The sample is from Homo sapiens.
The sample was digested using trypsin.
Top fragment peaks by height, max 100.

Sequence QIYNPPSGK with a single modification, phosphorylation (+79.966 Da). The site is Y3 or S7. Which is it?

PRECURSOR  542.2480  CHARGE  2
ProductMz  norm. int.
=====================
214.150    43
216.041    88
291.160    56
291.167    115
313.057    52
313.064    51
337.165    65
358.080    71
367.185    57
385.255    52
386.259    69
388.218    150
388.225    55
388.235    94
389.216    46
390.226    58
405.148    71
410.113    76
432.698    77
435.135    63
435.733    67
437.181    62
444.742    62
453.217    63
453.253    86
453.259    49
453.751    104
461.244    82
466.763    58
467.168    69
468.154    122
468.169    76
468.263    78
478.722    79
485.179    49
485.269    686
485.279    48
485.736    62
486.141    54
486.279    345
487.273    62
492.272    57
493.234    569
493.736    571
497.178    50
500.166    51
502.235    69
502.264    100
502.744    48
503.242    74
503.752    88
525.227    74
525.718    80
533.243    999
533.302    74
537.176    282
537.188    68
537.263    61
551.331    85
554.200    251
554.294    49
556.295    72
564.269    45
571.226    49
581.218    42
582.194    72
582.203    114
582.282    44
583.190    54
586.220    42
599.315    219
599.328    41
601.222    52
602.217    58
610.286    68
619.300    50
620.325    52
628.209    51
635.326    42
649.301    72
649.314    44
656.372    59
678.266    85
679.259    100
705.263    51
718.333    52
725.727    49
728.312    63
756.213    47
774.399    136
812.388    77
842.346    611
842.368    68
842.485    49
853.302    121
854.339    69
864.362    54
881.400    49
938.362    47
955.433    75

Judged by y4 at 388.218, y5 at 485.269 and y6 at 599.315, the fit is to Y3 and not to S7. QIY(+79.97)NPPSGK, with Y3 as the site.

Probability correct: 99%
Peak annotations:
- 291.167: y3 +SGK
- 388.218: y4 +P
- 485.269: y5 +P
- 599.315: y6 +N
- 842.346: y7 +Y(+79.97)
- 955.433: y8 +I
- 485.179: b3 +QIY(+79.97)
- 582.282: y6-NH3
- 291.160: y6-H2O 2+
- 467.168: b3-H2O
- 468.154: b3-NH3
- 581.218: b4-H2O
- 582.194: b4-NH3
- 678.266: b5-H2O
- 679.259: b5-NH3
- 533.243: p-H2O 2+
- 216.041: imm(Y(ph))